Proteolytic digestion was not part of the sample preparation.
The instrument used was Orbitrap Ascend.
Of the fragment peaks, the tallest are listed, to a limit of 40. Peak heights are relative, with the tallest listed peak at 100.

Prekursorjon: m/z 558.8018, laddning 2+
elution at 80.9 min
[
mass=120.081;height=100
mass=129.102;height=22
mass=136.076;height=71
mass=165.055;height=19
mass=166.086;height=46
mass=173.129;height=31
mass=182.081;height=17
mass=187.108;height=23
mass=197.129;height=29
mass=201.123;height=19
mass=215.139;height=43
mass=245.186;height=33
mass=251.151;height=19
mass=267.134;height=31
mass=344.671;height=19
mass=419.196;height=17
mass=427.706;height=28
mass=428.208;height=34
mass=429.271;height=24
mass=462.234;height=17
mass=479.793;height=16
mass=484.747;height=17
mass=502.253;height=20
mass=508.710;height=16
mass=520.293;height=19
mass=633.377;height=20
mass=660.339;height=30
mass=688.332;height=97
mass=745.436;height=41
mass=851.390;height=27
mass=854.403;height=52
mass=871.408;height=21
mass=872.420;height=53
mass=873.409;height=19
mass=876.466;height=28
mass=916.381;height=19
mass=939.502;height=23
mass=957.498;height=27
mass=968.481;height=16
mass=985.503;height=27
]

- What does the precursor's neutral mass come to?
  1115.589 Da, obtained as 2 × (m/z − 1.00728).

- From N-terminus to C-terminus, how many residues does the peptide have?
  The peptide has 9 residues.

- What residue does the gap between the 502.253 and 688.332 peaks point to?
  Here the gap is 186.079, a match for tryptophan (W) with its residue mass of 186.079.

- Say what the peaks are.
  245.19 y2
251.15 b2
344.67 b5++
427.71 b7-H2O++
429.27 y4
502.25 b4
660.34 a5
688.33 b5
854.40 b7-H2O
872.42 b7
968.48 b8-NH3
985.50 b8

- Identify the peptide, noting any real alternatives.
  1) IHHNWPSLL [0.98]

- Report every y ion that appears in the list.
  y2 and y4.

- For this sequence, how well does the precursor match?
  The theoretical m/z is 558.8011, which gives an error of +1.3 ppm.